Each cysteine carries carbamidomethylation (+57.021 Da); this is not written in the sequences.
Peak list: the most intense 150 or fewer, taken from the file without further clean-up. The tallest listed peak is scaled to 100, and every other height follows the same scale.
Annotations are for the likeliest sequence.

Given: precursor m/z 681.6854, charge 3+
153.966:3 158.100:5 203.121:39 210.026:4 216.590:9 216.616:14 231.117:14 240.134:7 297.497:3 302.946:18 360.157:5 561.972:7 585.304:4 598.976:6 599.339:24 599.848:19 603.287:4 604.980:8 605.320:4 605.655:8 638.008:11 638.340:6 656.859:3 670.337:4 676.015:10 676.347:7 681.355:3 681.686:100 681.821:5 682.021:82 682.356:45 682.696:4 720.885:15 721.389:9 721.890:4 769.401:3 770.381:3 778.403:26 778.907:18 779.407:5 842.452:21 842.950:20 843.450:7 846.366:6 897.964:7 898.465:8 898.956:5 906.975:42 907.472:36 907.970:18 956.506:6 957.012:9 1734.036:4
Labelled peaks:
y5 585.304
y11^2 599.339
y12^2 656.859
y13^2 720.885
y15^2 842.452
y15^3 561.972
y16^2 906.975
y16^3 604.980
y17^2 956.506
y17^3 638.008
b2 231.117
b3 360.157
b5 603.287
b7 846.366
b14^2 778.403
y16-H2O^2 897.964
b12-H2O^2 670.337
b14-H2O^2 769.401
a2 203.121
prec-NH3^3 676.015
prec^3 681.686
y16^3 iso1 605.320
y16^3 iso2 605.655
y17^3 iso1 638.340
prec-NH3^3 iso1 676.347
prec^3 iso1 682.021
prec^3 iso2 682.356
prec^3 iso3 682.696
y13^2 iso1 721.389
y13^2 iso2 721.890
b14^2 iso1 778.907
b14^2 iso2 779.407
y15^2 iso1 842.950
y15^2 iso2 843.450
y16-H2O^2 iso1 898.465
y16^2 iso1 907.472
y16^2 iso2 907.970
y17^2 iso1 957.012
First choice: MVEKDQDGGRKLTPQGQR
Estimated confidence: fairly confident
Modifications: none
Calculated mass: 2042.0327 Da
Precursor error: +0.8 ppm
Share of listed intensity explained: 86%
Backbone bonds with an ion: 8 of 17
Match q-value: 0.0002
From protein: Small ribosomal subunit protein eS19 (RPS19, P39019)
Stretches of unproven order: K4-D5, G8-T13, Q15-R18

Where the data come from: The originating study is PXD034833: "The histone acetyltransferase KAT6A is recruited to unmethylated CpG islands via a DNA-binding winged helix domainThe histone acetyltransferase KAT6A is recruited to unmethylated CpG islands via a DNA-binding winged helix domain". The biological material was derived from Homo sapiens. Sample details: strain: HEK293; material: cells; extract: FLAG immunoprecipitation. Peptides were generated by digestion with trypsin. Instrument: Q Exactive HF, HCD.